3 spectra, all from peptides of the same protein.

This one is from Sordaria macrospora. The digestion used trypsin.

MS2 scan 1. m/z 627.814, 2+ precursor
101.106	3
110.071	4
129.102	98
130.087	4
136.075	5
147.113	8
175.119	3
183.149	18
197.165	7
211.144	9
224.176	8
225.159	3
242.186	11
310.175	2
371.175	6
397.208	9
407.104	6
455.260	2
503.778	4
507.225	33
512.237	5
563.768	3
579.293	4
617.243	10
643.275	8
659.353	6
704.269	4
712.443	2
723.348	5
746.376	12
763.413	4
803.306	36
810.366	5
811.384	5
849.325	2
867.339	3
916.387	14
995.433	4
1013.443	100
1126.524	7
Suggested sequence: KLPIC[Carbamidomethyl]MDSYK
How sure: 99%
Peak annotations: 101.106 [a1+] | 129.102 [y1-H2O+] | 130.087 [y1-NH3+] | 136.075 [imm Y] | 147.113 [y1+] | 183.149 [internal LP-CO] | 211.144 [internal LP] | 224.176 [b2-H2O+] | 225.159 [b2-NH3+] | 242.186 [b2+] | 310.175 [y2+] | 371.175 [internal PIC[Carbamidomethyl]] | 397.208 [y3+] | 407.104 [internal C[Carbamidomethyl]MD] | 507.225 [y8++] | 512.237 [y4+] | 563.768 [y9++] | 617.243 [internal PIC[Carbamidomethyl]MD] | 643.275 [y5+] | 704.269 [internal PIC[Carbamidomethyl]MDS] | 803.306 [y6+] | 916.387 [y7+] | 995.433 [y8-H2O+] | 1013.443 [y8+] | 1126.524 [y9+]

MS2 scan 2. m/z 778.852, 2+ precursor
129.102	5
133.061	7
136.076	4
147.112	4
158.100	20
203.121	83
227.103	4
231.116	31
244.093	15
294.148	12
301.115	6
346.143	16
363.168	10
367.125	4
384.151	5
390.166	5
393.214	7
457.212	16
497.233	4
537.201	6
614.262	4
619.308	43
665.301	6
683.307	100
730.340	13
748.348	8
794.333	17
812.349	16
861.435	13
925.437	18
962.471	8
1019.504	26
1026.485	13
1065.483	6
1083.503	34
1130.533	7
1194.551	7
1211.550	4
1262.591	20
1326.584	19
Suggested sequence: MVDQGTLEPEYM[Oxidation]K
How sure: 99%
Peak annotations: 129.102 [y1-H2O+] | 136.076 [imm Y] | 147.112 [y1+] | 203.121 [a2+] | 227.103 [internal EP] | 231.116 [b2+] | 244.093 [internal DQ] | 294.148 [y2+] | 301.115 [internal DQG] | 346.143 [b3+] | 390.166 [internal PEY] | 393.214 [y3-CH4SO+] | 457.212 [y3+] | 537.201 [internal PEYM[Oxidation]] | 614.262 [b6-H2O+] | 619.308 [y5-CH4SO+] | 665.301 [y5-H2O+] | 683.307 [y5+] | 748.348 [y6-CH4SO+] | 794.333 [y6-H2O+] | 812.349 [y6+] | 861.435 [y7-CH4SO+] | 925.437 [y7+] | 1019.504 [y9-CH4SO+] | 1026.485 [y8+] | 1065.483 [y9-H2O+] | 1083.503 [y9+] | 1211.550 [y10+] | 1262.591 [y11-CH4SO+] | 1326.584 [y11+]

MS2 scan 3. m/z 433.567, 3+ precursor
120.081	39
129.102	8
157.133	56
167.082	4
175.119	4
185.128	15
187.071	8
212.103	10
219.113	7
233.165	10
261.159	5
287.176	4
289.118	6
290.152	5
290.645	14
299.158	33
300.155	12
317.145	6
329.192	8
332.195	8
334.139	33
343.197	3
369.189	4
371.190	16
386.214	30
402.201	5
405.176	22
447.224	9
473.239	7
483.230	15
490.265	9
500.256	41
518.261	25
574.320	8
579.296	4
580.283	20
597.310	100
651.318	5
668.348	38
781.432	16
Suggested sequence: AIDAFIAPNGPGR
How sure: 99%
Peak annotations: 120.081 [imm F] | 157.133 [a2+] | 175.119 [y1+] | 185.128 [b2+] | 187.071 [internal DA] | 212.103 [internal PN] | 219.113 [internal AF] | 233.165 [internal FI-CO] | 261.159 [internal FI] | 290.645 [y6-NH3++] | 299.158 [y6++] | 300.155 [b3+] | 329.192 [y3+] | 332.195 [internal AFI] | 334.139 [internal DAF] | 343.197 [a4+] | 369.189 [y4-NH3+] | 371.190 [b4+] | 386.214 [y4+] | 447.224 [internal IDAF] | 483.230 [y5-NH3+] | 490.265 [a5+] | 500.256 [y5+] | 518.261 [b5+] | 580.283 [y6-NH3+] | 597.310 [y6+] | 651.318 [y7-NH3+] | 668.348 [y7+] | 781.432 [y8+]

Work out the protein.
Carnitine O-acetyltransferase, mitochondrial (SMACR_01845, A0A8S9A5W8).

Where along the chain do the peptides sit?
AIDAFIAPNGPGR (99-111), MVDQGTLEPEYMK (182-194), KLPICMDSYK (195-204).

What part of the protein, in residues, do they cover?
Together they cover 36 out of 644 residues (6%).